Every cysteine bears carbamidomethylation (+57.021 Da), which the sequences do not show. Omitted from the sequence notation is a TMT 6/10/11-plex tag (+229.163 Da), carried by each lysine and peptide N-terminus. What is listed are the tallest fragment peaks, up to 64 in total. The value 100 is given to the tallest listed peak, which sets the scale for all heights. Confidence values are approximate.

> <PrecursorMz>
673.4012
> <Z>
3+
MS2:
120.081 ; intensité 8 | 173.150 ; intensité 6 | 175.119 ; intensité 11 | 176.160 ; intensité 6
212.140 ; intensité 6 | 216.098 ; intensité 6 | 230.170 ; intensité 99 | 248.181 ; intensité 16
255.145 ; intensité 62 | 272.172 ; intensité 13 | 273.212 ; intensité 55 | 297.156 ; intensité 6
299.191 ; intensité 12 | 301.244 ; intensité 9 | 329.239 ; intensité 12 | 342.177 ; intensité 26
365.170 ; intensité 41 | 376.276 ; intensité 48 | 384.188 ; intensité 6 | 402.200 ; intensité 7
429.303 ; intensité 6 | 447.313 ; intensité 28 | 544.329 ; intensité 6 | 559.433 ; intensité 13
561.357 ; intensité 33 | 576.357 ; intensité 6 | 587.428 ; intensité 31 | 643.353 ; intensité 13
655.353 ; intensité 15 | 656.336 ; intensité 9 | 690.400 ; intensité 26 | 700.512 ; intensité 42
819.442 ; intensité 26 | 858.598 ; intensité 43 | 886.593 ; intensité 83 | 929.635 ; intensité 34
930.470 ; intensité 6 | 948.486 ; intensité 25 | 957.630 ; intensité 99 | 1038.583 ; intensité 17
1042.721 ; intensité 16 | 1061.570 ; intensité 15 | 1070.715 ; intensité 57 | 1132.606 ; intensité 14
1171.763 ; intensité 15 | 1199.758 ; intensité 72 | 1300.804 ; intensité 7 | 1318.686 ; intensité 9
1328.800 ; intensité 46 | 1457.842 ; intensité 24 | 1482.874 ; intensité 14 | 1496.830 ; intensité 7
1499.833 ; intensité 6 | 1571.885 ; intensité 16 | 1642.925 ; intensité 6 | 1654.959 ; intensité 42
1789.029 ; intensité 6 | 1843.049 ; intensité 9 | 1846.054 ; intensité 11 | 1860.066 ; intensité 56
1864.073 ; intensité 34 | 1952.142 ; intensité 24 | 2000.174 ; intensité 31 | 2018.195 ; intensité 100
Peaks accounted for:
y1+ +K: 376.276
y2+ +A: 447.313
y3+ +N: 561.357
y4+ +E: 690.400
y5+ +E: 819.442
y6+ +E: 948.486
y7+ +L: 1061.570
y8+ +A: 1132.606
y9+ +W: 1318.686
b1+ +K: 587.428
b2+ +I: 700.512
b3+ +W: 886.593
b4+ +A: 957.630
b5+ +L: 1070.715
b6+ +E: 1199.758
b7+ +E: 1328.800
b8+ +E: 1457.842
b9+ +N: 1571.885
b10+ +A: 1642.925
y2-H2O+: 429.303
y3-NH3+: 544.329
y6-H2O+: 930.470
a1+: 559.433
a3+: 858.598
a4+: 929.635
a5+: 1042.721
a6+: 1171.763
a7+: 1300.804
precursor+: 2018.195
cleaved tag: 230.170
Interpretation: KIWALEEENAK
Confidence in the match: secure, 99%
Modifications: only the fixed ones
Precursor mass error: +0.1 ppm
Cleavages seen: 10 of 10
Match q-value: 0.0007
Neutral mass: 2017.182 Da
Residues whose order the peaks leave open: none

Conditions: Taxonomy: Homo sapiens. Sample details: material: esophageal biopsy; multiplexed: Barrett's esophagus, paired adjacent normal and non-Barrett's control biopsies. Digestion protease: trypsin. Tandem mass spectra were obtained on Q Exactive HF-X. Where isotope peaks gave a fragment's charge, it was converted to its singly charged m/z.